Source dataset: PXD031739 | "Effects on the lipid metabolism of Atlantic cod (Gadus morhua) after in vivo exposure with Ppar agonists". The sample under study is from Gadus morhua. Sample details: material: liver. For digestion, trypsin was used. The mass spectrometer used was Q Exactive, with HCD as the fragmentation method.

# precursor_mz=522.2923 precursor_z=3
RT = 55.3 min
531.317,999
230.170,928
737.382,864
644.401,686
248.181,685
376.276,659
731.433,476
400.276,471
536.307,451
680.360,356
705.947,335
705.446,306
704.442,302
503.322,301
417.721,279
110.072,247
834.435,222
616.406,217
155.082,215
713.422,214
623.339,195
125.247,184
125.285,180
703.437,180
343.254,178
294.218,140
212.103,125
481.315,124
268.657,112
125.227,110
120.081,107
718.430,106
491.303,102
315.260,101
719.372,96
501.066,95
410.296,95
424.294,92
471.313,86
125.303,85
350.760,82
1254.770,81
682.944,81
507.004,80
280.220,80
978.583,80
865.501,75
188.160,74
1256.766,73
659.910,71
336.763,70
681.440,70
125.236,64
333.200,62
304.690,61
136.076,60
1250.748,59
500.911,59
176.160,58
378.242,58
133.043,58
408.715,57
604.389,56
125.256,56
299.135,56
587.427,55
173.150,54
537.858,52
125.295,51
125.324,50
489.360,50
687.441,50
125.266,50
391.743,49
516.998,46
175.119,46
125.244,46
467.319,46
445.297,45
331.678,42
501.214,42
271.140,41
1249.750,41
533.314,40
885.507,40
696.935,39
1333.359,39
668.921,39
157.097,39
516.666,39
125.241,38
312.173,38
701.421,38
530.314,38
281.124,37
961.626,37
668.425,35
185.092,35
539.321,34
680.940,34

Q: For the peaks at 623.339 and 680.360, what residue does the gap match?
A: The difference is 57.021, which corresponds to glycine (G), residue mass 57.021.

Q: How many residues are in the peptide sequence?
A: Residue count: 11.

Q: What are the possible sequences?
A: (+229.16)-LGMLSPGGSC(+57.02)K(+229.16)
How sure: 0.99

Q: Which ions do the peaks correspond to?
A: [(133.043, "imm C(cam)"), (155.082, "internal-PG"), (157.097, "internal-SP-CO"), (185.092, "internal-SP"), (212.103, "internal-PGG"), (230.170, "tag ion"), (268.657, "y2++"), (299.135, "internal-SPGG"), (312.173, "y3++"), (315.260, "a1"), (331.678, "y4-H2O++"), (343.254, "b1"), (376.276, "y1"), (400.276, "b2"), (408.715, "y6-H2O++"), (417.721, "y6++"), (503.322, "a3"), (531.317, "b3"), (536.307, "y2"), (616.406, "a4"), (623.339, "y3"), (644.401, "b4"), (680.360, "y4"), (703.437, "a5"), (713.422, "b5-H2O"), (719.372, "y5-H2O"), (731.433, "b5"), (737.382, "y5"), (834.435, "y6"), (885.507, "b7")]

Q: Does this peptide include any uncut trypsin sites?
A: No, none.

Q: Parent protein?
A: Fatty acid synthase (A0A8C5A6L5), residues 203 to 213; number of other genes with the same peptide: 9.